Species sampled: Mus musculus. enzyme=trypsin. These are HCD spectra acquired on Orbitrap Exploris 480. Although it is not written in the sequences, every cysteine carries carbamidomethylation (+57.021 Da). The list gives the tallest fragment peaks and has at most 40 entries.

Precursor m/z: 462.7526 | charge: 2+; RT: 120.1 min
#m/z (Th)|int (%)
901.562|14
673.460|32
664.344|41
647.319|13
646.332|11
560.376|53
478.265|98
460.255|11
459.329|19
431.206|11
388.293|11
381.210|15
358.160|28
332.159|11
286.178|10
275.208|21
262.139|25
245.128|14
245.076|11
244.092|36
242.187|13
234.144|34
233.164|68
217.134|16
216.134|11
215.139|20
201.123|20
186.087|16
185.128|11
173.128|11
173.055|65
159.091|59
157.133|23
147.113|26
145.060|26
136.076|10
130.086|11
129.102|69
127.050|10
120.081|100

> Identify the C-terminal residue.
Lysine, symbol K.

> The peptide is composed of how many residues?
It contains 7 residues.

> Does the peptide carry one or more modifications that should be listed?
Modifications to report: none.

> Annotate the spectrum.
147.113 y1, 234.144 y2, 381.210 y3, 478.265 y4, 664.344 y5, 129.102 y1-H2O, 130.086 y1-NH3, 216.134 y2-H2O, 460.255 y4-H2O, 646.332 y5-H2O, 647.319 y5-NH3, 233.164 a2, 217.134 int(PF-CO), 245.128 int(PF), 332.159 int(PFS), 431.206 int(FWP), 120.081 Imm-F, 159.091 Imm-W

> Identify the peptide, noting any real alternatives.
LFWPFSK
Est. probability: 99%
Not ruled out: n/a
Probable second peptide in the scan: DGAIEDIITALKK, 3+, precursor 462.93. Ions: 173.055 b2, 244.092 b3, 275.208 y2, 388.293 y3, 459.329 y4, 560.376 y5, 673.460 y6